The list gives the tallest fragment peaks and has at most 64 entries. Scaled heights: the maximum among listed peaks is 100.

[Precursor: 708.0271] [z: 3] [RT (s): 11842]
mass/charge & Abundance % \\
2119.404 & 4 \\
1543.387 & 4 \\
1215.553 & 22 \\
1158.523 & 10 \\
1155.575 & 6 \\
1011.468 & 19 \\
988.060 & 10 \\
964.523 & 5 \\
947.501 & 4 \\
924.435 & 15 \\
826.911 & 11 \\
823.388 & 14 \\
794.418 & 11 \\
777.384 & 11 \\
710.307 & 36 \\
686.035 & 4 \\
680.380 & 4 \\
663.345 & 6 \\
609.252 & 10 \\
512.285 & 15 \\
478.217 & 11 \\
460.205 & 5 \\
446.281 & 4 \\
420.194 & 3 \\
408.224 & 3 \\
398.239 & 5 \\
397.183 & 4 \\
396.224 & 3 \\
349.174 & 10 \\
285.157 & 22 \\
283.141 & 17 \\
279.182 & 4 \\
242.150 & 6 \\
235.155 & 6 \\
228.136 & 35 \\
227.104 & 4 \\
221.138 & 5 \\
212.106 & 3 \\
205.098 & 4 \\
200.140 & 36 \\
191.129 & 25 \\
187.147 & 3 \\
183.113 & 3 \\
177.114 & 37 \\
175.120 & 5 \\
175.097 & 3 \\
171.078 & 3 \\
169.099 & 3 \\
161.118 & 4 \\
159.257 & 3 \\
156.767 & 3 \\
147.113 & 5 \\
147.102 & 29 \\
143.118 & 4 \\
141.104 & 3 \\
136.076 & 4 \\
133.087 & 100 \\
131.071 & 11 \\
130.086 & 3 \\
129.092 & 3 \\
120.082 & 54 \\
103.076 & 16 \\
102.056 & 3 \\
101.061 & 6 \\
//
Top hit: NLGINPANIGFSTLTMESDK [secure, 99%]
Modifications: none
Calculated mass: 2121.0412 Da
Explained intensity: 54%
Precursor neutral mass: 2121.059 Da
Residues whose order the peaks leave open: N1-L2, P6-A7, S18-D19
Interpreted peaks:
120.082 → imm F
710.307 → y6
200.140 → a2
228.136 → b2
285.157 → b3
1215.553 → y11
1011.468 → y9
283.141 → internal NPA
512.285 → b5
924.435 → y8
823.388 → y7
794.418 → b8
777.384 → b8-NH3
478.217 → y4
349.174 → y3
609.252 → y5
1158.523 → y10
663.345 → b7-NH3
147.113 → y1
460.205 → y4-H2O
964.523 → b10
398.239 → b4
397.183 → internal NPAN
680.380 → b7
947.501 → b10-NH3
205.098 → internal GF
141.104 → internal PA-CO
396.224 → internal INPA
102.056 → imm E
130.086 → y1-NH3
169.099 → internal PA

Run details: This one is from Homo sapiens. Sample conditions: method: Q Exactive, LC-MS/MS. Precursor fragmentation: HCD.